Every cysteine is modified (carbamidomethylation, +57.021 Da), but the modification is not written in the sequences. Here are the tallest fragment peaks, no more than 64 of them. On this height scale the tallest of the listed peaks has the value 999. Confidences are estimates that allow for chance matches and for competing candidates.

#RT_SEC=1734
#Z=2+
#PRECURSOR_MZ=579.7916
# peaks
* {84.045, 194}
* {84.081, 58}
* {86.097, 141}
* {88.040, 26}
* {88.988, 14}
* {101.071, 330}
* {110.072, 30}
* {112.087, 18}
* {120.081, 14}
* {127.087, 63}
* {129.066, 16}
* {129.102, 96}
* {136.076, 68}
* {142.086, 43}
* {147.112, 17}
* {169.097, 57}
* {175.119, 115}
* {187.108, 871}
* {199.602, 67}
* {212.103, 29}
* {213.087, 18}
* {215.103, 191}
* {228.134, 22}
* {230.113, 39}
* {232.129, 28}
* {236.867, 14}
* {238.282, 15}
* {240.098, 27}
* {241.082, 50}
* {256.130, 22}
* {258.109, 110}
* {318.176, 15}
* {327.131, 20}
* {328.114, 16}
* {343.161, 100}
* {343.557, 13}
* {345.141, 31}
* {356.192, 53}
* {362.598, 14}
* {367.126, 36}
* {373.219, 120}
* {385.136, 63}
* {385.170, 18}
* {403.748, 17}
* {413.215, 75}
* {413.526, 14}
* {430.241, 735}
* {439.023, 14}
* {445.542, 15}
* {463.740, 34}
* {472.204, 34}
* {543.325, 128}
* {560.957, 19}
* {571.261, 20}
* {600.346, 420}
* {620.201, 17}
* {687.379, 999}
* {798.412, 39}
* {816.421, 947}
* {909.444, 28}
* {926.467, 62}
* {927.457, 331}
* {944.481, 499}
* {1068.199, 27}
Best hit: DVQESGLGPTR
ID confidence: 0.99
Formula: C47H79N15O19
Theoretical neutral mass: 1157.5677 Da
Error: +0.8 ppm
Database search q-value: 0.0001
Taxon: Schistosoma mansoni
Order taken from the database: D1-V2, P9-T10
Fragment matches:
  84.045 E-H2O immonium
  86.097 L/I immonium
  88.040 a1
  101.071 Q immonium
  112.087 R-NH3 immonium
  175.119 y1
  187.108 a2
  215.103 b2
  228.134 int(VQ)
  230.113 int(QE-CO)
  240.098 int(QE-H2O)
  256.130 int(GPT)
  258.109 int(QE)
  327.131 int(QES-H2O)
  343.161 b3
  345.141 int(QES)
  356.192 y3-NH3
  373.219 y3
  413.215 y4-NH3
  430.241 y4
  463.740 y9-H2O++
  472.204 b4
  543.325 y5
  600.346 y6
  687.379 y7
  798.412 y8-H2O
  816.421 y8
  926.467 y9-H2O
  927.457 y9-NH3
  944.481 y9

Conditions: Sample source (organism): Schistosoma mansoni. Recorded for this sample: material: esophageal fragment; time: adult, 45 days after mouse infection. Cleavage enzyme: trypsin.